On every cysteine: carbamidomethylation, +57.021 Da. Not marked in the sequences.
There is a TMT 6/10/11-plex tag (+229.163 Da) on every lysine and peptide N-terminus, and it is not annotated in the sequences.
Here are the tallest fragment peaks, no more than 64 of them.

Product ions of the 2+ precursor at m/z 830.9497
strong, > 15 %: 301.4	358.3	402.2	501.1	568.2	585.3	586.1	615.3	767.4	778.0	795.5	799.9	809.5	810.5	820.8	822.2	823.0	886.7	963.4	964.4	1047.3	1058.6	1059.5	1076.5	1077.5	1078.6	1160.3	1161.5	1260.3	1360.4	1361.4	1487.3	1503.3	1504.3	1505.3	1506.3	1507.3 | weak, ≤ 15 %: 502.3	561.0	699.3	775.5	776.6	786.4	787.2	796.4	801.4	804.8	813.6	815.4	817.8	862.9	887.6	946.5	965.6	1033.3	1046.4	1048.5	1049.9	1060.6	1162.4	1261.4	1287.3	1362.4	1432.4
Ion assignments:
b2: 402.2
y5: 585.3
b4: 615.3
parent-H2O^2: 822.2
b7-NH3: 946.5
b7: 963.4
y9: 1046.4
b8-H2O: 1058.6
b8-NH3: 1059.5
b8-NH3 M+1: 1060.6
b8: 1076.5
Call: ATVNCSTIPIAER - 99%
Mods: only the fixed ones | Molecular formula: C67[13C]4H122N19[15N]O23S | Theoretical neutral mass: 1659.8817 Da | Explained intensity: 20% | Cleavages seen: 4 of 12 | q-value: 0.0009 | Stretches of unproven order: A1-T2, V3-N4, C5-T7, P9-R13

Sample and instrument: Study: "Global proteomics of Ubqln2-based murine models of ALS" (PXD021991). Species in the dataset: Homo sapiens and Mus musculus. The sample: material: hippocampus; tmt channels: Ubqln2 knockout and wild type littermates mixed; method: TMT10-plex SPS-MS3, Orbitrap Fusion; fraction: 1. Protease: trypsin. Fragmented using CID. Low-resolution MS/MS; allow 0.5 m/z on fragment masses.